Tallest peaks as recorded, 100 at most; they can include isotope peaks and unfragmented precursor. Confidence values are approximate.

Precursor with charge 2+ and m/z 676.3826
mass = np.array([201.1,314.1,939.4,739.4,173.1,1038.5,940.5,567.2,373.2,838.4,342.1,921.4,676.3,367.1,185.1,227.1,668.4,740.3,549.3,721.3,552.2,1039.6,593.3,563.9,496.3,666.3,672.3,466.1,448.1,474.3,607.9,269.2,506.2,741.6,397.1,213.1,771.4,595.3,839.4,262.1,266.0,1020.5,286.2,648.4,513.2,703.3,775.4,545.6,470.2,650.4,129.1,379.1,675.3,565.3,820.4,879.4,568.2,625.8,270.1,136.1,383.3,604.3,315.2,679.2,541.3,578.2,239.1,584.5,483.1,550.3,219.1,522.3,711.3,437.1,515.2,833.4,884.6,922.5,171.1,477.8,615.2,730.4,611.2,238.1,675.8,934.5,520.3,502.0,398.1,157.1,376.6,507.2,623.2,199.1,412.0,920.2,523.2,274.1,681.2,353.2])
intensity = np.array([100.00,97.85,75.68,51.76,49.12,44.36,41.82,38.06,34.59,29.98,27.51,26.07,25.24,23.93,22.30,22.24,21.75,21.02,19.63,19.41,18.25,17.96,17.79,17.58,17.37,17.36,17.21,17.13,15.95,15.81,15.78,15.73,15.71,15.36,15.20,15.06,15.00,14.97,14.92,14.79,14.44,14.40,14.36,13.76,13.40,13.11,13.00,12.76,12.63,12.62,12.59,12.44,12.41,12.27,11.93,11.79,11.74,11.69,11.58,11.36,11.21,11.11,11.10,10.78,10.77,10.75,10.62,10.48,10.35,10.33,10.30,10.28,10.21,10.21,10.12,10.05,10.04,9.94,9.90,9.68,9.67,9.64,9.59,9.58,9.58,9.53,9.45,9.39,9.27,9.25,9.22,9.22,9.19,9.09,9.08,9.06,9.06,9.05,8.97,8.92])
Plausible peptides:
#1 SLLVTVAGHTPEK - 99%
Modified residues: none; Mass error: -0.1 ppm; Matched intensity: 40%; Organism: Trichodesmium erythraeum; Measured neutral mass: 1350.751 Da; Order not shown by the fragments: S1-L2, P11-K13
Fragment matches: 373.2 (y3), 474.3 (y4), 611.2 (y5), 668.4 (y6), 739.4 (y7), 838.4 (y8), 939.4 (y9), 1038.5 (y10), 201.1 (b2), 314.1 (b3), 129.1 (y1-H2O), 593.3 (y5-H2O), 820.4 (y8-H2O), 496.3 (b5-H2O), 173.1 (a2), 286.2 (a3), 740.3 (y7 13C), 839.4 (y8 13C), 940.5 (y9 13C), 1039.6 (y10 13C)

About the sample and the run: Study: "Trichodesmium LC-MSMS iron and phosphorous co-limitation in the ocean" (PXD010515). Species of origin: Trichodesmium erythraeum IMS101. The sample: strain: IMS101. Cleaved with trypsin. Measured on Orbitrap Fusion. Fragments were measured at unit resolution, so match them within 0.5 m/z.